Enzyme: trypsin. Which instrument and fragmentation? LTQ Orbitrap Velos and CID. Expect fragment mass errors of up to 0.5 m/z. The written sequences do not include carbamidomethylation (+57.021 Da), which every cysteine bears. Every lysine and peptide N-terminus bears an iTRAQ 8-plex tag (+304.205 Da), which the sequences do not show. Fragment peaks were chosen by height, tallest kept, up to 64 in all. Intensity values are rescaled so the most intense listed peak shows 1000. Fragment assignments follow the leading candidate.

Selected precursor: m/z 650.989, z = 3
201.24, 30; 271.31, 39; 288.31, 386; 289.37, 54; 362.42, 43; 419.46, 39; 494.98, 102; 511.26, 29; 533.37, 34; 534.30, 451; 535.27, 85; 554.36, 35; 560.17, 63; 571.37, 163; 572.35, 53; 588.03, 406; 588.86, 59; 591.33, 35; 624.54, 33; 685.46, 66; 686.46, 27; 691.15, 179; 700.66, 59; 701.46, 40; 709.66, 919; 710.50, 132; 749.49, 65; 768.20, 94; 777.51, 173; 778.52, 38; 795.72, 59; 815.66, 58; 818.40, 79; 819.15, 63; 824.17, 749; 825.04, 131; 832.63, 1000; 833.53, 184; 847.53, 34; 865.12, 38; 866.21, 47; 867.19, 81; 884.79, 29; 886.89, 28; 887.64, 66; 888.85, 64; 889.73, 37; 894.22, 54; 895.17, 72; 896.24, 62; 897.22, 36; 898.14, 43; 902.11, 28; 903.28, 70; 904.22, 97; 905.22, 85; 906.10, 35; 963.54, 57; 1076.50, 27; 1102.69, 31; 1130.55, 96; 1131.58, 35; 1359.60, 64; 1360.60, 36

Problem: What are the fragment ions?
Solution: {"288.31": "y2", "571.37": "y5", "685.46": "y6", "494.98": "y8++", "588.03": "y10++", "709.66": "y13++", "362.42": "b1", "419.46": "b2", "534.30": "b3", "591.33": "b4", "777.51": "b6", "963.54": "b8", "691.15": "b11++", "768.20": "b13++", "271.31": "y2-NH3", "554.36": "y5-NH3", "749.49": "a6", "832.63": "b14++ or y7", "535.27": "b3 isotope", "572.35": "y5 isotope", "686.46": "y6 isotope", "778.52": "b6 isotope"}

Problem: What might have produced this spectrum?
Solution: {"GGDGGEGERFNPGELR": "99%"}